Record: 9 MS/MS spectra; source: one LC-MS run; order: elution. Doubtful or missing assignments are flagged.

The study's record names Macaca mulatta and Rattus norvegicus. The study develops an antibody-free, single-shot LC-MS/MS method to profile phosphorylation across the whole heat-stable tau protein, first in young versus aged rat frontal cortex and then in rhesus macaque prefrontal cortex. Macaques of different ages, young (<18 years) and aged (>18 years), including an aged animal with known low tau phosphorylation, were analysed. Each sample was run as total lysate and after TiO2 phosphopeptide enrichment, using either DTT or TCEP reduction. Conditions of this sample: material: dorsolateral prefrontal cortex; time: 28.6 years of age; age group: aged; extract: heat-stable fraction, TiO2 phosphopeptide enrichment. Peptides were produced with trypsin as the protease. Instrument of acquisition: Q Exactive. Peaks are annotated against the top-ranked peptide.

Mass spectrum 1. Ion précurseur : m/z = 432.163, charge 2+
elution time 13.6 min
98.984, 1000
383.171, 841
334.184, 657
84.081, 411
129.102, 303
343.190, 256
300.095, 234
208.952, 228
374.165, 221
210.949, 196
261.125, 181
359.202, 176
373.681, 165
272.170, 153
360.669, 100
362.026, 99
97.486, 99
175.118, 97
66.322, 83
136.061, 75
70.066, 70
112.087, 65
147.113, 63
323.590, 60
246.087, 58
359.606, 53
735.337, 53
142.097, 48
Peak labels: nothing assigned
Candidate peptides: unassigned
Precursor neutral mass: 862.311 Da

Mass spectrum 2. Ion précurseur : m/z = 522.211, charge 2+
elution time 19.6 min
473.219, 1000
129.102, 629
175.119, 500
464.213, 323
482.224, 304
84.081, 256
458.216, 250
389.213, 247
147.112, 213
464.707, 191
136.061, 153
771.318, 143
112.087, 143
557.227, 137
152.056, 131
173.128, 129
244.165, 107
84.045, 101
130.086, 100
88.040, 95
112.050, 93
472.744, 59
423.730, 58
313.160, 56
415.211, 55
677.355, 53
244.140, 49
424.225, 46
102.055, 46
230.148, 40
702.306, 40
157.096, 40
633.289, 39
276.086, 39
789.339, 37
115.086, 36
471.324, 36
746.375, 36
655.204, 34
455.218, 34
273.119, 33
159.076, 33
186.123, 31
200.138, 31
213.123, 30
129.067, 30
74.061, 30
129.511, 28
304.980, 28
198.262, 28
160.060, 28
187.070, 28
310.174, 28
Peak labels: nothing assigned
Candidate peptides: unidentified
Precursor neutral mass: 1042.407 Da

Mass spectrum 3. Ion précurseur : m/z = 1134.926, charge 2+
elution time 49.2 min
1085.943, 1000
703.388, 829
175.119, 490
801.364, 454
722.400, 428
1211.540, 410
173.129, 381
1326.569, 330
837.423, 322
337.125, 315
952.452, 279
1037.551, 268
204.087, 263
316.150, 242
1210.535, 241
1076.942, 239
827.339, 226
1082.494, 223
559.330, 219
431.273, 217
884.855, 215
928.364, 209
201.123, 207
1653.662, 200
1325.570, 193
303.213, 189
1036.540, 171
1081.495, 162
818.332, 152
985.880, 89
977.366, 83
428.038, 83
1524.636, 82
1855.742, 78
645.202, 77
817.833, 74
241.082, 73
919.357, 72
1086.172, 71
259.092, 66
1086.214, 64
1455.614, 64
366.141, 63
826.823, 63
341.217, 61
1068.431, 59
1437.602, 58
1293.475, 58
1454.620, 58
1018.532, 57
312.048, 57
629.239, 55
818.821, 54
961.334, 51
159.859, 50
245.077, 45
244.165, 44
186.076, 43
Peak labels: nothing assigned
Candidate peptides: not identified
Precursor neutral mass: 2267.837 Da

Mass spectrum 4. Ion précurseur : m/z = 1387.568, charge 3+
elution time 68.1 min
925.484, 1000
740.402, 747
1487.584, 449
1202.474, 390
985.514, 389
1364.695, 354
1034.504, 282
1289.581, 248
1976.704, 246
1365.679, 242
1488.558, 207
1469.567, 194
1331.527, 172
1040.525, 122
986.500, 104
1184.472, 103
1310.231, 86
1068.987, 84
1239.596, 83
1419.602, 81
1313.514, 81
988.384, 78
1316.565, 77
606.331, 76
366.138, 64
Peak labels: nothing assigned
Candidate peptides: no confident match
Precursor neutral mass: 4159.682 Da

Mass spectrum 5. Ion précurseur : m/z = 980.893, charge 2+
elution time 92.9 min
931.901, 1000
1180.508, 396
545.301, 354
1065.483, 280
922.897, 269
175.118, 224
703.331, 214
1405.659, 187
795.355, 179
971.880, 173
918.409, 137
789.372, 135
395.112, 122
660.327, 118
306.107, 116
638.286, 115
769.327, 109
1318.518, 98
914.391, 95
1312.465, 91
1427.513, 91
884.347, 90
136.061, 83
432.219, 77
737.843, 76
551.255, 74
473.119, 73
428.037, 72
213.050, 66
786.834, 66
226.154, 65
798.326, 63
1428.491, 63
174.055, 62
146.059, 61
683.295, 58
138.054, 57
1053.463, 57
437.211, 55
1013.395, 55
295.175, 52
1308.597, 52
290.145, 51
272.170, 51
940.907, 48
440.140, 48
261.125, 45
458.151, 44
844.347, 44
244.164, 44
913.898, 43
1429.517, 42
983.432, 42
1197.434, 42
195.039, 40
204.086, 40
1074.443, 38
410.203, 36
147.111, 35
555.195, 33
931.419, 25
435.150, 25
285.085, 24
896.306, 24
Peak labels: nothing assigned
Candidate peptides: no confident match
Precursor neutral mass: 1959.771 Da

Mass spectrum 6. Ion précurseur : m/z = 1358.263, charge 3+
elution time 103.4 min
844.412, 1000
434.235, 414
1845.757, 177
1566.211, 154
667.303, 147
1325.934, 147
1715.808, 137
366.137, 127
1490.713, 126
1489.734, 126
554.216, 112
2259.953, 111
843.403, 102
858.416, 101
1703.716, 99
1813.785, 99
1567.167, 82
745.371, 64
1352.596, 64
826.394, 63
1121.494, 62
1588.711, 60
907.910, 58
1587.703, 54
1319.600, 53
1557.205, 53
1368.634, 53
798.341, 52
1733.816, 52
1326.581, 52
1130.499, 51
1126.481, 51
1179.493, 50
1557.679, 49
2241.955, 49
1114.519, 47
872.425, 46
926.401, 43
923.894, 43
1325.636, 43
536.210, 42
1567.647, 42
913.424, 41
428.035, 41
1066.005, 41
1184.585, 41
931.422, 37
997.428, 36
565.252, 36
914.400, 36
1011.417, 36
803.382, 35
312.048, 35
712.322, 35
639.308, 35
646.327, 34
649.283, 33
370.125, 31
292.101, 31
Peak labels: 434.24 -> y4 | 844.41 -> y8 | 1011.42 -> y9 +S[Phospho] | 1587.70 -> y15 | 1813.79 -> y17 +PE | 1114.52 -> y21^2 | 554.22 -> b5 | 667.30 -> b6 +L | 798.34 -> b7 +M | 926.40 -> b8 +Q | 997.43 -> b9 +A | 1126.48 -> b10 +E | 1703.72 -> b15 | 1845.76 -> b17 +AA | 2259.95 -> b21 | 1130.50 -> b21^2 | 826.39 -> y8-H2O | 913.42 -> y9-H3PO4 | 1184.59 -> y12-H3PO4 | 1489.73 -> y15-H3PO4 | 745.37 -> y15-H3PO4^2 | 1715.81 -> y17-H3PO4 | 858.42 -> y17-H3PO4^2 | 536.21 -> b5-H2O | 649.28 -> b6-H2O | 914.40 -> b17-H2O^2 | 2241.96 -> b21-H2O | 1121.49 -> b21-H2O^2 | 1566.21 -> b30-H3PO4^2 | 639.31 -> a6 | 1352.60 -> precursor-NH3^3 | 1588.71 -> y15 13C
Candidate peptides: {"EETGHLMQAEDTSHHAAPMSVPEPHAATVS[Phospho]PPTDGTTR": "90%"}
Formula: C166H259N50O64PS2
Explained intensity: 70%
Precursor neutral mass: 4071.767 Da
Order taken from the database: E1-H5, D11-H15, P18-V21, P22-E23, P24-V29, P31-D34, G35-R38

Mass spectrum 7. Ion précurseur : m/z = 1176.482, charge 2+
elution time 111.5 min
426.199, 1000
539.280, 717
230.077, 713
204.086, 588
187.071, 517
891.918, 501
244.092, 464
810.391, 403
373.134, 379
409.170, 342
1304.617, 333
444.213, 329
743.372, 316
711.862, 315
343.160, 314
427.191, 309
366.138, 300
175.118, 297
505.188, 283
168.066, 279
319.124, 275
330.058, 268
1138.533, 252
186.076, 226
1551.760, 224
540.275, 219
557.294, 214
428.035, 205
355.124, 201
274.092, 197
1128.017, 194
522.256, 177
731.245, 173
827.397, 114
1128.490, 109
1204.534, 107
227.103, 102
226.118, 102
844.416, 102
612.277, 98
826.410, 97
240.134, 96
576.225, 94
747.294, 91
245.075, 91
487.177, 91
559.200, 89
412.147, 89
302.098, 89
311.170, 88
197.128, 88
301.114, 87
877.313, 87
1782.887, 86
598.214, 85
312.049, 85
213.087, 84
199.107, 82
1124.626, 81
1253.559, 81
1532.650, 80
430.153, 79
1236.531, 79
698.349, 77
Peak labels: nothing assigned
Candidate peptides: no reliable match
Precursor neutral mass: 2350.949 Da

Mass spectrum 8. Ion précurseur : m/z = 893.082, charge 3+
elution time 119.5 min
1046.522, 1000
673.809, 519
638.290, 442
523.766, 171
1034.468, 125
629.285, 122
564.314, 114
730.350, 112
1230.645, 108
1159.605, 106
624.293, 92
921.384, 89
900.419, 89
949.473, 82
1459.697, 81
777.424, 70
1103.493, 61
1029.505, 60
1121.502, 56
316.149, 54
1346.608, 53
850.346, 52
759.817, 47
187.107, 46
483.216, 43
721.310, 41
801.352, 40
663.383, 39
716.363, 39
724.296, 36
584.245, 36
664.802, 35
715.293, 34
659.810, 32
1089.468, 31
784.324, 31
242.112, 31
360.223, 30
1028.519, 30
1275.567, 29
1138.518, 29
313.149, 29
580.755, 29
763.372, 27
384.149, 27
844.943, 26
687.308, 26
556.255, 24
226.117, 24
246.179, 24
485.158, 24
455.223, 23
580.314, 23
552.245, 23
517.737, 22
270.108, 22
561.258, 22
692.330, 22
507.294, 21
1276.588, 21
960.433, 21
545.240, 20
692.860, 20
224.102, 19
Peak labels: nothing assigned
Candidate peptides: no peptide assigned
Precursor neutral mass: 2676.224 Da

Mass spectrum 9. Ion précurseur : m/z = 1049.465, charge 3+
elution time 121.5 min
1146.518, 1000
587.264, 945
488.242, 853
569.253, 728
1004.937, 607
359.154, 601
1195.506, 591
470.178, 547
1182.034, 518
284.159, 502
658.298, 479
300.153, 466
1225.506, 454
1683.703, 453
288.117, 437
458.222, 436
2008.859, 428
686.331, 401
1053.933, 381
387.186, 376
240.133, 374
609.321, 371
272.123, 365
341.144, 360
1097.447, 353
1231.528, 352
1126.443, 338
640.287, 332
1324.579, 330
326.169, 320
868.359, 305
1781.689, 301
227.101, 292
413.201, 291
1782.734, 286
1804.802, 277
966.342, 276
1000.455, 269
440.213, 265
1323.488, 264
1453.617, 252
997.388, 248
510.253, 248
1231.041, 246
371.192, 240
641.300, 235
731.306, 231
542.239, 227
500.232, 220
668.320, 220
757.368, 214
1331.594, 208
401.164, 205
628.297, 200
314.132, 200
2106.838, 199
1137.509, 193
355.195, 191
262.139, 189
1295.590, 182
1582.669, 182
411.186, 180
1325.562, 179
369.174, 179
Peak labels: nothing assigned
Candidate peptides: none found
Precursor neutral mass: 3145.373 Da